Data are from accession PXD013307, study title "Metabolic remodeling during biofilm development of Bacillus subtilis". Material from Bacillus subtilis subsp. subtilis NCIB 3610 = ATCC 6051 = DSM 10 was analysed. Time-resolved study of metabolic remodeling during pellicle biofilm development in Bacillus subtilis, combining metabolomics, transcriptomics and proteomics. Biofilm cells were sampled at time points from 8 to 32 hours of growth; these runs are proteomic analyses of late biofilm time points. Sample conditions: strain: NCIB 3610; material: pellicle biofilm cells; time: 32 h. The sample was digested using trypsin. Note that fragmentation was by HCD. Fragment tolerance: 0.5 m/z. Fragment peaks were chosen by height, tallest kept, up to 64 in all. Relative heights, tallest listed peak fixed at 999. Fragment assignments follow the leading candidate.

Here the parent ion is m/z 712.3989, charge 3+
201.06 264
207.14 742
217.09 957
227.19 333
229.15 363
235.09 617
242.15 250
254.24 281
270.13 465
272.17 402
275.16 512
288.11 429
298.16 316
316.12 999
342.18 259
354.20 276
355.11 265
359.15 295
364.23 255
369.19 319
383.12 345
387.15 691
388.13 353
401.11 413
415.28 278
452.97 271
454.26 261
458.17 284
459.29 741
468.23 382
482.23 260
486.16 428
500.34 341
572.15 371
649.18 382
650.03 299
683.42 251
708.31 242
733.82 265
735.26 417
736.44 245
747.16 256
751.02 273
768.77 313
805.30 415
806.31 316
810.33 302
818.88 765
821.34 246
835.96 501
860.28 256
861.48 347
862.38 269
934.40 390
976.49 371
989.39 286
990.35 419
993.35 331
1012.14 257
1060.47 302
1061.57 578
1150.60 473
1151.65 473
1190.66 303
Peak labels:
- 275.16: y2+
- 459.29: y4+
- 572.15: y5+
- 735.26: y6+
- 1150.60: y9+
- 733.82: y12++
- 768.77: y13++
- 818.88: y14++
- 976.49: y17++
- 272.17: b3+
- 401.11: b4+
- 201.06: b4++
- 500.34: b5+
- 254.24: b3-H2O+
- 482.23: b5-H2O+
- 736.44: y6+ iso1
Call: IASEVVATTLNDWYIAIKK 99%
Calculated monoisotopic mass: 2134.1674 Da; Mass error: +3.5 ppm; Bond coverage: 11 of 18; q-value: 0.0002; Protein: Regulatory protein RapK (rapK, O34930); Measured neutral mass: 2134.175 Da; Residues the ladder does not order: I1-A2, T8-L10, N11-W13, A16-I17